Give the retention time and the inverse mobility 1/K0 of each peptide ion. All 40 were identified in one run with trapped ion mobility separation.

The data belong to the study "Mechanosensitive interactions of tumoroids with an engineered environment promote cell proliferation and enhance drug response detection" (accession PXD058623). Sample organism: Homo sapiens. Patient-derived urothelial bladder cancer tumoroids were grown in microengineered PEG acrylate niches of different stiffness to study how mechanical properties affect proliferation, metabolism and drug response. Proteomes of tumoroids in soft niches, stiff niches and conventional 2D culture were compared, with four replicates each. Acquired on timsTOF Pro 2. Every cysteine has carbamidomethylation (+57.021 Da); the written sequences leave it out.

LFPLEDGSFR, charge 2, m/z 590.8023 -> 1/K0 0.871, RT 33.5 min
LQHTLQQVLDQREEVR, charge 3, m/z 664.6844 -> 1/K0 0.895, RT 22.0 min
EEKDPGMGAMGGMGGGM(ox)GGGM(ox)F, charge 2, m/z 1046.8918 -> 1/K0 1.143, RT 26.3 min
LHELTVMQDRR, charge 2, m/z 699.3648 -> 1/K0 0.979, RT 13.4 min
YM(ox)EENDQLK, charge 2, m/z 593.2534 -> 1/K0 0.875, RT 9.0 min
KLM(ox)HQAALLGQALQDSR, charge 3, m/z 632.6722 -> 1/K0 0.881, RT 21.0 min
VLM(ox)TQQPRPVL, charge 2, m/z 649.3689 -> 1/K0 0.906, RT 21.8 min
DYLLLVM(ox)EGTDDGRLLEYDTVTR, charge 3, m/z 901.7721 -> 1/K0 1.079, RT 39.7 min
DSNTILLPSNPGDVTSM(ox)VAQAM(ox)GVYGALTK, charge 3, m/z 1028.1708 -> 1/K0 1.170, RT 40.2 min
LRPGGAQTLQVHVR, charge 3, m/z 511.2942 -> 1/K0 0.833, RT 13.7 min
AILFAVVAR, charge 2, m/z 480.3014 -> 1/K0 0.827, RT 34.1 min
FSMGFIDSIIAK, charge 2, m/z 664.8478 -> 1/K0 0.939, RT 41.8 min
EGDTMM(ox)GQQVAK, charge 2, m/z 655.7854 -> 1/K0 0.886, RT 8.1 min
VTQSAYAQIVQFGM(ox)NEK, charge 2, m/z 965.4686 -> 1/K0 1.224, RT 31.1 min
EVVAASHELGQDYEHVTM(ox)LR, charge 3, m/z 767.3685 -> 1/K0 0.992, RT 24.3 min
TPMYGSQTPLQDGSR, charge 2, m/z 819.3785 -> 1/K0 1.000, RT 18.3 min
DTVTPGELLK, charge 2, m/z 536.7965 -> 1/K0 0.822, RT 26.7 min
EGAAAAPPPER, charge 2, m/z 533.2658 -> 1/K0 0.810, RT 7.4 min
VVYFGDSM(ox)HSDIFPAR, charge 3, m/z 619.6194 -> 1/K0 0.870, RT 29.1 min
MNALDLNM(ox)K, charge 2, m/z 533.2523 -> 1/K0 0.825, RT 19.1 min
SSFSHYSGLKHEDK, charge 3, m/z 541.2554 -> 1/K0 0.788, RT 8.4 min
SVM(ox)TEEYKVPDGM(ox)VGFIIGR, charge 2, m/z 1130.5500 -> 1/K0 1.224, RT 31.7 min
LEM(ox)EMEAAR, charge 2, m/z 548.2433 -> 1/K0 0.854, RT 10.6 min
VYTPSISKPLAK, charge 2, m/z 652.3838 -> 1/K0 0.933, RT 17.3 min
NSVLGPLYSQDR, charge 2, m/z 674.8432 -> 1/K0 0.931, RT 26.1 min
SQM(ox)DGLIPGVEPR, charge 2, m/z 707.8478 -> 1/K0 0.942, RT 25.2 min
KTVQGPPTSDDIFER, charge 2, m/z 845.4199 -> 1/K0 1.030, RT 20.5 min
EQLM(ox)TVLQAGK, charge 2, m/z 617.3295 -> 1/K0 0.899, RT 20.3 min
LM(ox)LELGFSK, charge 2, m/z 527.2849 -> 1/K0 0.831, RT 32.5 min
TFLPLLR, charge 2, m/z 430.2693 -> 1/K0 0.776, RT 35.9 min
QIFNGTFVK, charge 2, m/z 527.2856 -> 1/K0 0.839, RT 26.2 min
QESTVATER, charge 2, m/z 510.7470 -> 1/K0 0.796, RT 6.2 min
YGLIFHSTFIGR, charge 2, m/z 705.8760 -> 1/K0 0.978, RT 32.4 min
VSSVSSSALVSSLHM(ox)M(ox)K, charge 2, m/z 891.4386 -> 1/K0 1.183, RT 21.7 min
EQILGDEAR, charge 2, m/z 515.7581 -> 1/K0 0.845, RT 13.8 min
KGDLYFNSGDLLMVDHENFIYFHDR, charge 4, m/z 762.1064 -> 1/K0 0.951, RT 36.5 min
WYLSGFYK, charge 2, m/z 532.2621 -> 1/K0 0.832, RT 34.0 min
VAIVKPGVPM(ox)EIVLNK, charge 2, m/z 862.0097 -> 1/K0 1.098, RT 27.5 min
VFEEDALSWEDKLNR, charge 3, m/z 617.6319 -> 1/K0 0.831, RT 31.3 min
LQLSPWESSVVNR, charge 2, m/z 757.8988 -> 1/K0 1.003, RT 32.1 min